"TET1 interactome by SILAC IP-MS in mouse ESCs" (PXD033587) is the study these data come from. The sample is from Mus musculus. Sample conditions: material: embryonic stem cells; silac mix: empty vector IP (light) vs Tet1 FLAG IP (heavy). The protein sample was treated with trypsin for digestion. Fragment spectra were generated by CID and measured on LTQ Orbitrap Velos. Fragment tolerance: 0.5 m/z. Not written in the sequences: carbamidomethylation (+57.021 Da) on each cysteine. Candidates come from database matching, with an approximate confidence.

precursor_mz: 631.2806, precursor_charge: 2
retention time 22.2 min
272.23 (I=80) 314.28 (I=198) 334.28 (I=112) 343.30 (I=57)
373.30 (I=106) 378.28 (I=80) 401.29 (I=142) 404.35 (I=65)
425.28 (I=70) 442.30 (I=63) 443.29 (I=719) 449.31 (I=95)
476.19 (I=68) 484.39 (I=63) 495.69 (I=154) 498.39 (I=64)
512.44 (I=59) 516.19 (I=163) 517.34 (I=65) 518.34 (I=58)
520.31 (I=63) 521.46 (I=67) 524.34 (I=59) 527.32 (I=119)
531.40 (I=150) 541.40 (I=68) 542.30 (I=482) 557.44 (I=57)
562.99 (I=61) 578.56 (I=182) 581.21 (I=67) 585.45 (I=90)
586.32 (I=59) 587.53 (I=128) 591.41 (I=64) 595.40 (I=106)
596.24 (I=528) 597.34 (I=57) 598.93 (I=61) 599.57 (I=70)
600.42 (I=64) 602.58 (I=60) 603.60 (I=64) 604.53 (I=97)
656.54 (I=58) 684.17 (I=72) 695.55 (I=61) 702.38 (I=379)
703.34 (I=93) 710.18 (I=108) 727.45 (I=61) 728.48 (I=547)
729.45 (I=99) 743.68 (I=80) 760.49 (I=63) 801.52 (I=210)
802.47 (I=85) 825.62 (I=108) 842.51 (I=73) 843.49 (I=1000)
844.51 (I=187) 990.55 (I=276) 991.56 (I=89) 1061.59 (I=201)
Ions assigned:
- 314.28: y(2)
- 443.29: y(3)
- 542.30: y(4)
- 728.48: y(6)
- 843.49: y(7)
- 990.55: y(8)
- 1061.59: y(9)
- 531.40: y(9)(2+)
- 272.23: b(3)
- 425.28: y(3)-18
- 524.34: y(4)-18
- 595.40: y(5)-18
- 401.29: b(4)-18
- 702.38: b(7)-18
- 801.52: b(8)-18
- 703.34: b(7)-18 isotope
- 729.45: y(6) isotope
- 802.47: b(8)-18 isotope
- 844.51: y(7) isotope
- 991.56: y(8) isotope
Proposed peptides:
#1 EAAFDDAVEER[Label:13C(6)15N(4)]: 0.99
Monoisotopic mass: 1260.5498 Da | Error: -2.5 ppm | Backbone bonds with an ion: 7 of 10 | Protein match: Histone-binding protein RBBP4 (Rbbp4, Q60972) | Location: 5-15 | Taxon: Mus musculus | Order not shown by the fragments: E1-A2, D6-A7, E10-R11